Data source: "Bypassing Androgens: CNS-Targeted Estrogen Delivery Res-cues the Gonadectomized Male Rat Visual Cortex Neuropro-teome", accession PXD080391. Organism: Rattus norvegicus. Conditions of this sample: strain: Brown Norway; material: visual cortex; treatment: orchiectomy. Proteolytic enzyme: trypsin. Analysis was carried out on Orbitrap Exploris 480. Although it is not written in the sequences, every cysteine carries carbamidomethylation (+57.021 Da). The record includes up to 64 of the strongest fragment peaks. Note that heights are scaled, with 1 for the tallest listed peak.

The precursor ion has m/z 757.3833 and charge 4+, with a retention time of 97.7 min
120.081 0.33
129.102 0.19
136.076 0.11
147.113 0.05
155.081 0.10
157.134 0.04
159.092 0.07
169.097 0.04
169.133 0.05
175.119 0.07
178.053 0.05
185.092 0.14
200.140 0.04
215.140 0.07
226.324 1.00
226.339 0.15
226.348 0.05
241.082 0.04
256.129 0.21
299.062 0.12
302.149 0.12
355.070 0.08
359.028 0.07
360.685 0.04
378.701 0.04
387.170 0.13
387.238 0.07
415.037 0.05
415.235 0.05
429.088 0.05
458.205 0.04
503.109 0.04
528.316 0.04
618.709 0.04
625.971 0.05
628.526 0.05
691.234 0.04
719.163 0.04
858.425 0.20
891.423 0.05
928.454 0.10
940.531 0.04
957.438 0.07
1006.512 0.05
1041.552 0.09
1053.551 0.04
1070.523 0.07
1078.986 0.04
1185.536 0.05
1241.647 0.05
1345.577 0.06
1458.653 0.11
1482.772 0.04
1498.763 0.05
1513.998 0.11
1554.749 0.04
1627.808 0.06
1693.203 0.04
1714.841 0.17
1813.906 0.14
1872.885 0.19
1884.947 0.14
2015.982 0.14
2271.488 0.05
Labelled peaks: y1 at 175.12 | y8 at 957.44 | y9 at 1070.52 | y10 at 1185.54 | y11 at 1345.58 | y12 at 1458.65 | y16 at 1872.89 | b8 at 928.45 | b9 at 1041.55 | y3-17 at 302.15 | int. LPGF at 415.24 | int. PGFIL at 528.32 | imm. F at 120.08
Call: LKGIEEEEILPGFILCDLNNLCHSGR (90%)
PTMs: only the fixed ones; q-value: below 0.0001; Species: Rattus norvegicus; Order not shown by the fragments: L1-E8, P11-I14, N19-G25